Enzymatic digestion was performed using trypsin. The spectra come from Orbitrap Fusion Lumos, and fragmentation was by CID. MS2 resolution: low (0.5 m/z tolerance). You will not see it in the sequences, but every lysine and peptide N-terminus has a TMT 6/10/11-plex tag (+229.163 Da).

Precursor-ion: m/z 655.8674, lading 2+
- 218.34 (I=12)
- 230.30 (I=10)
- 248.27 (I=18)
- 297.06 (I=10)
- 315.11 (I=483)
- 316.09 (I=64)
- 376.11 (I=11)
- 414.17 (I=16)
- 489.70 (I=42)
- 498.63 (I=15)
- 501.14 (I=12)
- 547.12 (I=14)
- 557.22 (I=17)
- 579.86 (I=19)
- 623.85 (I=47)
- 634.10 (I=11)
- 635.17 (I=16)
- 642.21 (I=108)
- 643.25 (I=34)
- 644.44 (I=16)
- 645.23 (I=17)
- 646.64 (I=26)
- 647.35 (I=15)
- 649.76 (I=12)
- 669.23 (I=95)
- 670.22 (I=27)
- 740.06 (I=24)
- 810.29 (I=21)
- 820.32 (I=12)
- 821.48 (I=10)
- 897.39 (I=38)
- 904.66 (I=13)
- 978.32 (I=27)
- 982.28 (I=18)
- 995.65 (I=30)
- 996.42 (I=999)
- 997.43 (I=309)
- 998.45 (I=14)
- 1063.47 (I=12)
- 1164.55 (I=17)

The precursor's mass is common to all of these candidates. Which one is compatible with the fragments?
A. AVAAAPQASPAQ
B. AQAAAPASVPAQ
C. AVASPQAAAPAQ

Candidate B. b and y ions matched in the spectrum: 4 for A, 11 for B and 4 for C.

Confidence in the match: 99%
Peak identities:
- y3, 315.11
- y4, 414.17
- y5, 501.14
- y7, 669.23
- b5, 642.21
- b7, 810.29
- b8, 897.39
- b9, 996.42
- b11, 1164.55
- b9-H2O, 978.32
- precursor-H2O(2+), 646.64
- b5 isotope, 643.25
- y7 isotope, 670.22
- b9 isotope, 997.43